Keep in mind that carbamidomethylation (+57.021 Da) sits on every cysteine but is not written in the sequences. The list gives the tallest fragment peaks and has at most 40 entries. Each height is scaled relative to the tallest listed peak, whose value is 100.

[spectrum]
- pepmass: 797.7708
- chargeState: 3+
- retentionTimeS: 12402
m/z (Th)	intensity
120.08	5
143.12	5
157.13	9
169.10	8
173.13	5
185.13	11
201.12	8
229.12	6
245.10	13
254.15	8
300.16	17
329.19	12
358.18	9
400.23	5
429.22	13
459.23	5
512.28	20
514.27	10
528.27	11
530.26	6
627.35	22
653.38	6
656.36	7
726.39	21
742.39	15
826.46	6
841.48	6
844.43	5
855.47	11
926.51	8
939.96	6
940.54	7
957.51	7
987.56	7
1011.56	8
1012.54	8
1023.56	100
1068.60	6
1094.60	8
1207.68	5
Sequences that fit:
- ALDLDVVLTPM[Oxidation]LAPALDLNAPGR (prob. 99%)
Modified residues: oxidation on M11
Chemical formula: C106H179N27O33S
Precursor error: +1.1 ppm
Bond coverage: 14 of 22
Annotation: y3 = 329.19, y4 = 400.23, y5 = 514.27, y7 = 742.39, y8 = 855.47, y9 = 926.51, y10 = 1023.56, y10++ = 512.28, y11 = 1094.60, y12 = 1207.68, b2 = 185.13, b3 = 300.16, b5 = 528.27, b7 = 726.39, b9 = 940.54, a2 = 157.13, int(AP) = 169.10, int(LD-CO) = 201.12, int(LD) = 229.12, int(PM[Oxidation]) = 245.10, int(PM[Oxidation]L) = 358.18, int(PM[Oxidation]LA) = 429.22, int(LTPM[Oxidation]) = 459.23

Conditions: In terms of species, the sample is from Homo sapiens. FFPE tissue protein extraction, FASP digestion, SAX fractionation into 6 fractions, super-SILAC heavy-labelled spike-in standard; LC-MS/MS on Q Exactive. Enzymatic digestion was performed using trypsin. MS2 fragmentation method: HCD.